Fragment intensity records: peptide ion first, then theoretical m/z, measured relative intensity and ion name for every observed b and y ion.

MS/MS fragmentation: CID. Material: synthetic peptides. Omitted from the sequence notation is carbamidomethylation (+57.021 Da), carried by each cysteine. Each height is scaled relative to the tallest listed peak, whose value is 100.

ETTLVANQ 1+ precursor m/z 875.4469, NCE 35
332.145   17 = b3
431.225   25 = y4
445.229   25 = b4
544.298   100 = b5
615.335   67 = b6
645.357   25 = y6
729.378   67 = b7

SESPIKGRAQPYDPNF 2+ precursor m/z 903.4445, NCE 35
280.129   1 = y2
377.182   29 = y3
492.209   4 = y4
642.346   1 = b6
657.844   1 = b12^2+
699.367   1 = b7
715.357   100 = b13^2+
752.325   29 = y6
820.905   15 = b15^2+
855.468   8 = b8
859.928   2 = y15^2+
880.384   2 = y7
926.505   4 = b9
1054.564   41 = b10
1107.522   1 = y9
1164.543   5 = y10
1314.680   6 = b12
1429.707   84 = b13

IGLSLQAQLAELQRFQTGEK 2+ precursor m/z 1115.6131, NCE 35
333.177   2 = y3
371.229   4 = b4
434.225   7 = y4
562.283   2 = y5
612.372   4 = b6
618.323   2 = y10^2+
653.841   4 = y11^2+
683.409   5 = b7
709.352   11 = y6
710.383   7 = y12^2+
761.441   7 = b14^2+
774.412   4 = y13^2+
809.931   5 = y14^2+
811.467   5 = b8
834.975   7 = b15^2+
865.453   28 = y7
873.960   7 = y15^2+
899.005   5 = b16^2+
924.551   9 = b9
930.502   19 = y16^2+
949.528   7 = b17^2+
974.018   21 = y17^2+
993.511   39 = y8
995.588   7 = b10
1030.560   14 = y18^2+
1042.560   14 = b19^2+
1059.071   51 = y19^2+
1106.595   100 = y9
1124.631   4 = b11
1235.638   26 = y10
1237.715   95 = b12
1306.675   33 = y11
1365.774   49 = b13
1419.759   23 = y12
1521.875   18 = b14
1547.818   7 = y13
1618.855   21 = y14
1668.943   14 = b15
1746.913   25 = y15
1797.002   16 = b16
1898.049   5 = b17

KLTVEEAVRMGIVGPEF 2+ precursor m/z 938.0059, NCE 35
295.129   1 = y2
343.234   4 = b3
392.182   37 = y3
442.302   9 = b4
449.203   60 = y4
503.263   2 = y9^2+
513.801   2 = b9^2+
548.271   46 = y5
571.345   8 = b5
579.321   5 = b10^2+
607.832   13 = b11^2+
652.837   3 = y12^2+
661.356   12 = y6
664.374   31 = b12^2+
700.388   20 = b6
713.908   76 = b13^2+
717.358   4 = y13^2+
718.377   17 = y7
742.419   22 = b14^2+
771.425   24 = b7
790.945   13 = b15^2+
817.416   2 = y15^2+
849.417   30 = y8
855.466   100 = b16^2+
870.493   56 = b8
873.958   10 = y16^2+

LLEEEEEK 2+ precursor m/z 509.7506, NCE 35
227.175   22 = b2
276.155   3 = y2
356.218   4 = b3
405.198   2 = y3
453.209   3 = y7^2+
485.261   2 = b4
534.241   4 = y4
614.303   1 = b5
663.283   15 = y5
743.346   2 = b6
792.326   100 = y6
872.388   2 = b7
905.410   7 = y7

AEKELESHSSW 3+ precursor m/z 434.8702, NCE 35
201.087   12 = b2
205.097   22 = y1
286.158   6 = b5^2+
292.129   4 = y2
302.130   1 = y5^2+
350.679   11 = b6^2+
366.651   8 = y6^2+
423.193   76 = y7^2+
458.225   4 = b4
462.725   8 = b8^2+
506.241   9 = b9^2+
549.757   100 = b10^2+
551.762   52 = y9^2+
571.309   6 = b5
603.252   21 = y5
616.283   24 = y10^2+
700.351   2 = b6
732.295   5 = y6

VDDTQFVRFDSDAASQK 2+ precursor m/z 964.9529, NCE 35
362.203   9 = y3
433.241   5 = y4
504.278   32 = y5
559.236   2 = b5
619.305   3 = y6
685.839   1 = y12^2+
706.304   32 = b6
713.318   1 = b12^2+
748.836   2 = b13^2+
749.868   2 = y13^2+
784.355   1 = b14^2+
800.392   83 = y14^2+
805.373   3 = b7
821.364   6 = y8
827.871   1 = b15^2+
857.905   100 = y15^2+
891.900   2 = b16^2+
915.419   4 = y16^2+
1108.542   6 = b9
1124.533   12 = y10
1223.601   51 = y11
1310.601   5 = b11
1370.670   5 = y12
1425.628   56 = b12
1496.665   12 = b13
1498.729   1 = y13
1567.702   22 = b14
1654.734   9 = b15
1782.793   6 = b16

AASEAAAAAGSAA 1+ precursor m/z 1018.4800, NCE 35
430.193   1 = b5
447.220   3 = y6
501.230   5 = b6
518.257   4 = y7
572.267   12 = b7
589.294   3 = y8
643.305   24 = b8
660.331   4 = y9
714.342   36 = b9
771.363   24 = b10
789.374   3 = y10
858.395   47 = b11
876.406   3 = y11
929.432   100 = b12
947.443   1 = y12

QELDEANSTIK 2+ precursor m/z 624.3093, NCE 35
258.108   1 = b2
361.245   1 = y3
371.193   1 = b3
448.277   4 = y4
486.219   2 = b4
495.759   4 = y9^2+
562.320   6 = y5
615.262   100 = b5
633.357   10 = y6
762.399   7 = y7
877.426   7 = y8
990.510   5 = y9